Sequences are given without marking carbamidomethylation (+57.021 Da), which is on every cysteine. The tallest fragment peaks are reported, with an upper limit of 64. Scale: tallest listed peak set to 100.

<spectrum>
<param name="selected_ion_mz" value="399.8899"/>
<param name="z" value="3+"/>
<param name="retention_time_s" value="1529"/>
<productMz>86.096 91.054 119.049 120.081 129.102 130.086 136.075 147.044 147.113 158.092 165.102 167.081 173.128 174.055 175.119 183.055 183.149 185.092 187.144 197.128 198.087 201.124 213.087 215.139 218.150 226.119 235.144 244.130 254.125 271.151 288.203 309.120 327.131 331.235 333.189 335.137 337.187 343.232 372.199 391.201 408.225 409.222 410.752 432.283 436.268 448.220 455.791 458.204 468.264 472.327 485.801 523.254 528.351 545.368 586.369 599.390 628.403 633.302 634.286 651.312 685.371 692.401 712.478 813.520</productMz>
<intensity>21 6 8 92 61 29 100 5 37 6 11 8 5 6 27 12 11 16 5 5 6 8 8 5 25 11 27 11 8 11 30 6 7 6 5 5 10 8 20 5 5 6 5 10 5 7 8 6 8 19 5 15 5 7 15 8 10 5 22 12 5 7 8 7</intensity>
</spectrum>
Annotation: 147.11: y1 | 218.15: y2 | 331.24: y3 | 432.28: y4 | 545.37: y5 | 692.40: y6 | 410.75: y7^2+ | 468.26: y8^2+ | 129.10: y1-H2O | 130.09: y1-NH3 | 201.12: y2-NH3 | 628.40: y6-CH4SO | 436.27: y8-CH4SO^2+ | 235.14: a2 | 86.10: imm(L/I) | 136.08: imm(Y)
Peptide: YVDKM[Oxidation]ITLAK (confidence 0.99)
Theoretical neutral mass: 1196.6475 Da | Cleavages seen: 8 of 9 | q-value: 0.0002 | Organism: Pisum sativum | Order taken from the database: Y1-V2

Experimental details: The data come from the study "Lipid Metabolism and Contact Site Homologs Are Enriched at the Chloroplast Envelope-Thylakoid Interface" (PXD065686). Species of origin: Lathyrus oleraceus. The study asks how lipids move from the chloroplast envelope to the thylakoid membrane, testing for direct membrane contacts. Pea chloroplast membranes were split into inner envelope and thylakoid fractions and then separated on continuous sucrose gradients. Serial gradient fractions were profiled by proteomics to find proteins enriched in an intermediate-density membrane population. Recorded for this sample: material: chloroplast membrane fraction; extract: sucrose gradient membrane fraction, in-gel tryptic digest. Protein digestion was performed with trypsin. Instrument = Orbitrap Eclipse.